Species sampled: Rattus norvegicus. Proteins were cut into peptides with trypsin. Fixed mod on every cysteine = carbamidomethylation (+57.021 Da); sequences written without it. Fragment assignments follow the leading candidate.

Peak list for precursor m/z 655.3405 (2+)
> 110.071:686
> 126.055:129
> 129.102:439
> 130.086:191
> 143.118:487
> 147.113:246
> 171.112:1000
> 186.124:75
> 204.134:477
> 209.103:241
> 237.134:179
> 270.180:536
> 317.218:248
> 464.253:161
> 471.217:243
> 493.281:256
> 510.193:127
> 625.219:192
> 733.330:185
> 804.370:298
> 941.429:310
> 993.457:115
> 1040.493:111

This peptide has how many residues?
The peptide is 13 residues long.

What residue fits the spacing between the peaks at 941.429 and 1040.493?
Observed difference: 99.064. Matching residue: valine (V). Residue mass: 99.068.

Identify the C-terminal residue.
K = lysine.

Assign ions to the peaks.
147.113	y1 +K
204.134	y2 +G
317.218	y3 +L
733.330	y7
804.370	y8 +A
941.429	y9 +H
471.217	y9(2+)
1040.493	y10 +V
171.112	b2 +AV
270.180	b3 +V
993.457	b10
129.102	y1-H2O
130.086	y1-NH3
186.124	y2-H2O
143.118	a2
209.103	int. HA
237.134	int. VH
110.071	immonium H

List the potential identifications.
AVVVHAGEDDLGK
Estimated confidence: 0.99
Alternative assignments: none found

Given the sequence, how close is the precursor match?
A theoretical m/z of 655.3410 puts the error at -0.7 ppm.

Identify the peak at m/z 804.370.
The peak at m/z 804.370 belongs to y8, i.e. the last 8 residues (AGEDDLGK), charge 1+.

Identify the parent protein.
Extracellular superoxide dismutase [Cu-Zn] (Sod3, Q08420), residues 184 to 196.